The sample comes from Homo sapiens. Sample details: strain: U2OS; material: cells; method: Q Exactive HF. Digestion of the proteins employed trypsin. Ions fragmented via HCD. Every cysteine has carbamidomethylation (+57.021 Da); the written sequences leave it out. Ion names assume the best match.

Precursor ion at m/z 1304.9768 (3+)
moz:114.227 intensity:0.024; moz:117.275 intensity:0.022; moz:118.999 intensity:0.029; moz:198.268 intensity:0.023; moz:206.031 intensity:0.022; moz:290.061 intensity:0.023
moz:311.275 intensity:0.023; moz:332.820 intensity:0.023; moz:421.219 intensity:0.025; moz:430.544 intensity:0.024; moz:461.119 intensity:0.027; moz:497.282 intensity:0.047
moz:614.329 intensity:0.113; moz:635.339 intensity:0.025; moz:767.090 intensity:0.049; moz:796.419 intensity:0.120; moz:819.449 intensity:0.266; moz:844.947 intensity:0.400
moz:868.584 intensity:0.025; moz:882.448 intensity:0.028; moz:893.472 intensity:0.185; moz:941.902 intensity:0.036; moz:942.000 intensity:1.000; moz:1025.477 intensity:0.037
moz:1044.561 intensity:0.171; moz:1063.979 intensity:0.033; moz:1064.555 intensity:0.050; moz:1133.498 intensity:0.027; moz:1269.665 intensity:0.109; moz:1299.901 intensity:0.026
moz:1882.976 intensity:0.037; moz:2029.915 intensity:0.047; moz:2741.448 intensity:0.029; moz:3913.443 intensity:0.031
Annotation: y4+ at 497.282 | internal PPPPPQ at 614.329 | y11++ at 635.339 | y14++ at 796.419 | y7+ at 819.449 | y15++ at 844.947 | y16++ at 893.472 | y17++ at 942.000 | y9+ at 1044.561 | b10+ at 1133.498 | y11+ at 1269.665 | y17+ at 1882.976 | b17+ at 2029.915
Top hit: MTPSGFQQQQQQQQQQQPPPPPQPQPQPPQPQPR selected as M+1 (0.90)
Molecular formula: C169H259N53O53S
Calculated mass: 3910.8922 Da
Share of listed intensity explained: 81%
Protein: Myocyte-specific enhancer factor 2A (MEF2A, Q02078)
Protein positions: 414-447
Protein's organism: Homo sapiens
Order taken from the database: M1-Q10, P21-Q23, P24-Q25, P26-Q27, P28-Q30, P31-R34